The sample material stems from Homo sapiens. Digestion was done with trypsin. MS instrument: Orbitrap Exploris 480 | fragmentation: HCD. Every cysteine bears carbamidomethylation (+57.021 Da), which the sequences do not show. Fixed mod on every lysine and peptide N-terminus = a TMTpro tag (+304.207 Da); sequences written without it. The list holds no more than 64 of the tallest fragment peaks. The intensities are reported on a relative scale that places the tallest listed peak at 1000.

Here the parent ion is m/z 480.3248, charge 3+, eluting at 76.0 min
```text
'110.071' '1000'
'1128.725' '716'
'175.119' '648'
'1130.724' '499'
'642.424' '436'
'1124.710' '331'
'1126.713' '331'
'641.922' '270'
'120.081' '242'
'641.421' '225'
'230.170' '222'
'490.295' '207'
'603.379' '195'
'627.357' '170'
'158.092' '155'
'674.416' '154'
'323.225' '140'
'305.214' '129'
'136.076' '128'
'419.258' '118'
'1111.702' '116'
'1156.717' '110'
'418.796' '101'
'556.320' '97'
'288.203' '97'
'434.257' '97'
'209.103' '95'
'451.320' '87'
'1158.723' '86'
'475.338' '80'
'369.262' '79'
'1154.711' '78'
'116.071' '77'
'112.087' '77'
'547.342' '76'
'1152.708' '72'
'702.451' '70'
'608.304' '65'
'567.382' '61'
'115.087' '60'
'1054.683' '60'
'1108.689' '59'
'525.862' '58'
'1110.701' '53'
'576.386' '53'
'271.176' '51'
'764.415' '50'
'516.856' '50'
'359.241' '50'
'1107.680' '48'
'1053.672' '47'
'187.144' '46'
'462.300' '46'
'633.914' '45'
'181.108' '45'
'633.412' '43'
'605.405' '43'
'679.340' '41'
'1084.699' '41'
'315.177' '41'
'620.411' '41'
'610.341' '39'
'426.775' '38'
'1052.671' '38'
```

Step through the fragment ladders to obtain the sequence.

The precursor ion (m/z 480.3248, charge 3+) has a neutral mass of 1437.953 Da.

y ions in order from the C-terminus, measured from water plus a proton (19.018):
y1 175.119: +156.101 = R
y2 288.203: +113.084 = L/I
y4 490.295: +202.092 = a gap (could be A + M, or T + T, in either order)
y5 603.379: +113.084 = L/I
y6 702.451: +99.072 = V
From the last y ion to the intact peptide (MH+): 736.51 = K(+304.21) with the terminal +304.21

That gives KVL<202.092>LR; these steps do not settle the rest. Leu and Ile weigh the same, so both are written L.

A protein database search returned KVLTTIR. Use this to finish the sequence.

The gap of 202.092 is TT, calculated 202.095.
The whole peptide comes to 1437.953 Da, against 1437.953 measured.

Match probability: 99%
Matched peaks:
112.087	imm R-NH3
158.092	y1-NH3
175.119	y1
271.176	y2-NH3
288.203	y2
305.214	cleaved tag
369.262	b1 2+
418.796	b2 2+
475.338	b3 2+
490.295	y4
516.856	b4-H2O 2+
525.862	b4 2+
567.382	b5-H2O 2+
576.386	b5 2+
603.379	y5
702.451	y6